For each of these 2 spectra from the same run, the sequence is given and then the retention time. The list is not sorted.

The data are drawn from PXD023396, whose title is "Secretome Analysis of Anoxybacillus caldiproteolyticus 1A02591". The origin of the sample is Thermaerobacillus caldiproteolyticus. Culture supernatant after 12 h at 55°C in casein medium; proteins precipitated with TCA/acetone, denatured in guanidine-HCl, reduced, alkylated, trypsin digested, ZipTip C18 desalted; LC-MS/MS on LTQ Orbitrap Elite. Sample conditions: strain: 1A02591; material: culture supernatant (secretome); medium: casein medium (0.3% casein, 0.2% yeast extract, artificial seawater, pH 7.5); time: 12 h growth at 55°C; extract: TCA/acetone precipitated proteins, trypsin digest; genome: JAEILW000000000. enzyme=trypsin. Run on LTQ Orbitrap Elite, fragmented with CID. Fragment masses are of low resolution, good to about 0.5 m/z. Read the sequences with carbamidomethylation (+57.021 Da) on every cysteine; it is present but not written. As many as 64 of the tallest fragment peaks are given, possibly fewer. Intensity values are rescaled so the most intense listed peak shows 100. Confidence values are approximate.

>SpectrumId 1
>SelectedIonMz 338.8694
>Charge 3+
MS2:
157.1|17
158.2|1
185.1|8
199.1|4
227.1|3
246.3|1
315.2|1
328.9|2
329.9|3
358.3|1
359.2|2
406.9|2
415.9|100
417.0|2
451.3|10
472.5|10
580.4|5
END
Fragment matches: 359.2: y3, 415.9: y7²⁺, 472.5: y8²⁺, 185.1: b2, 328.9: b6²⁺, 157.1: a2
Suggested sequence: AIDREAIVK, secure
RT (min): 31.3

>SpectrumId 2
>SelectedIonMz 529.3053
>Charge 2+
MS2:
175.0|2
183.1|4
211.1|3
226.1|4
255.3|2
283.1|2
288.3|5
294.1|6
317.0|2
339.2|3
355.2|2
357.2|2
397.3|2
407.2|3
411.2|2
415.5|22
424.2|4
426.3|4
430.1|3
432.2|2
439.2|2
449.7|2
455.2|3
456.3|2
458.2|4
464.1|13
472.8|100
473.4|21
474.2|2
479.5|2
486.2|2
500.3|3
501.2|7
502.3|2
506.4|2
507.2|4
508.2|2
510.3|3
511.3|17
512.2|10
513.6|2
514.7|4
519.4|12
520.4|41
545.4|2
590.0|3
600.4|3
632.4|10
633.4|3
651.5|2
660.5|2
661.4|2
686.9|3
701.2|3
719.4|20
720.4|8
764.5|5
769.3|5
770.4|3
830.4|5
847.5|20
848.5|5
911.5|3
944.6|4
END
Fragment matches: 294.1: y2, 407.2: y3, 632.4: y5, 719.4: y6, 847.5: y7, 944.6: y8, 472.8: y8²⁺, 211.1: b2, 339.2: b3, 426.3: b4, 651.5: b6, 764.5: b7, 911.5: b8, 830.4: y7-NH3, 415.5: y7-H2O²⁺, 464.1: y8-H2O²⁺, 520.4: p-H2O²⁺, 720.4: y6+i, 848.5: y7+i
Suggested sequence: LPQSPQIFK, secure
RT (min): 67.5